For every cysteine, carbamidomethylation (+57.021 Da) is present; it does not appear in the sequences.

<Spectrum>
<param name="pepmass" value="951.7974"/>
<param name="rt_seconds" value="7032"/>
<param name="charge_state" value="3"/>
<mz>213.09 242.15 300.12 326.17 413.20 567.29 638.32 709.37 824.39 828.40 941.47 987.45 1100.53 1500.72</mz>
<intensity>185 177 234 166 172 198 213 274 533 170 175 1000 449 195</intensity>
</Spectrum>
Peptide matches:
* IQCTPDLLPSDITGNQIYDAATGSFR - 0.90
Monoisotopic mass: 2852.3651 Da
Precursor error: +1.9 ppm
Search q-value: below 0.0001
Neutral mass: 2852.370 Da
Peaks accounted for: 213.09 int. PD, 242.15 b2, 300.12 int. PSD, 326.17 int. PDL, 413.20 int. LPSD, 567.29 y5, 638.32 y6, 709.37 y7, 824.39 y8, 828.40 b7, 941.47 b8, 987.45 y9, 1100.53 y10, 1500.72 y14

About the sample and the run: The origin of the sample is Microbacterium sp. The sample: strain: Viu2A. Enzymatic digestion was performed using trypsin. Mass spectrometer: Q Exactive HF.